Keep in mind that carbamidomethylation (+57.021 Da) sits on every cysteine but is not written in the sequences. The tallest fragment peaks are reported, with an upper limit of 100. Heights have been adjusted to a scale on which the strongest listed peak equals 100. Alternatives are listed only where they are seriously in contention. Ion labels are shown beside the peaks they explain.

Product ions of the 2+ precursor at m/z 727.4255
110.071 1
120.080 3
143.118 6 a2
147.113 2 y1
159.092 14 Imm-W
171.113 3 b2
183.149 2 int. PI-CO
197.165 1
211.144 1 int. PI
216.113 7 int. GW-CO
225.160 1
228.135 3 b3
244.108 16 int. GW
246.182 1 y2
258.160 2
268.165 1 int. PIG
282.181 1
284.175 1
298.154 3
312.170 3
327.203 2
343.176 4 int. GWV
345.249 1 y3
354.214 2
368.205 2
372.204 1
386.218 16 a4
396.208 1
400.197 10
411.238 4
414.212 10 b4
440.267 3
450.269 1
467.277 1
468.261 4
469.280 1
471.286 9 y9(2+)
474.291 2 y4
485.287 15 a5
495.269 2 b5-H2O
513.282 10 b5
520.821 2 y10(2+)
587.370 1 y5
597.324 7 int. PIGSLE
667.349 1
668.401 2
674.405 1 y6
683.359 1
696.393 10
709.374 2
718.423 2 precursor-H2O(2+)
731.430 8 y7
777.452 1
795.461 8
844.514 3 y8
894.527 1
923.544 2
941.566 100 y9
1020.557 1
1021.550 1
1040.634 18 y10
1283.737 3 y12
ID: GIGWVPIGSLEVVK
Match confidence: 99%
Mods: none
Molecular formula: C69H112N16O18
Calculated monoisotopic mass: 1452.8341 Da
Precursor error: +1.6 ppm
Explained intensity: 77%
Cleavages seen: 12 of 13
Order taken from the database: G1-I2

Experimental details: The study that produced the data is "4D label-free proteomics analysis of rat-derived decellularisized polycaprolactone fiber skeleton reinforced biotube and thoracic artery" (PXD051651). Species sampled: Rattus norvegicus. Decellularized scaffolds trypsin-digested; peptides separated on EASY-nLC 1000 nano-UHPLC, NSI ionization, analysed label-free (4D) on Orbitrap Exploris 480. Conditions of this sample: material: decellularized polycaprolactone fiber reinforced biotube. Digestion of the proteins employed trypsin. Ions fragmented via HCD.